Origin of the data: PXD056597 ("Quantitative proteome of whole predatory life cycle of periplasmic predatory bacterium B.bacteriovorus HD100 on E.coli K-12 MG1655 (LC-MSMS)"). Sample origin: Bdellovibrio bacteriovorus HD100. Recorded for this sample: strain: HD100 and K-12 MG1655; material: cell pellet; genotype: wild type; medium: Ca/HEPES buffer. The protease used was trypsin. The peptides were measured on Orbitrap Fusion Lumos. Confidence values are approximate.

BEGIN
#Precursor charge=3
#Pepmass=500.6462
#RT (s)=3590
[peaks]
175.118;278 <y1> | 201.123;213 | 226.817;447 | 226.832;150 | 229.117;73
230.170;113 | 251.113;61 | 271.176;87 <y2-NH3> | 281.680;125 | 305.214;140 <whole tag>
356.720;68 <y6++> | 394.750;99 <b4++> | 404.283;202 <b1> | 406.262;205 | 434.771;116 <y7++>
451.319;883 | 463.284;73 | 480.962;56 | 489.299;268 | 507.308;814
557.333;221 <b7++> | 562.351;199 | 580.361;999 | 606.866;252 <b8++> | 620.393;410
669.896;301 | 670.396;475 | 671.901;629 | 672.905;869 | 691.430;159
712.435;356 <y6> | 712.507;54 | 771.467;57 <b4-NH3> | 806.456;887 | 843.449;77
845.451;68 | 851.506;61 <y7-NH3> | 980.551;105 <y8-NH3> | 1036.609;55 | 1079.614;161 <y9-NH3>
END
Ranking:
- [+304.2071]-VVERPDLVLR 0.99
Molecular formula: C61[13C]7H119N17[15N]2O18; Precursor mass error: +0.8 ppm; Bonds covered: 6 of 9; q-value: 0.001; From protein: Uncharacterized protein (Bd3618, Q6MHD2); Location: 125-134; Organism: Bdellovibrio bacteriovorus; Neutral mass: 1498.917 Da; Order taken from the database: V2-E3, P5-L7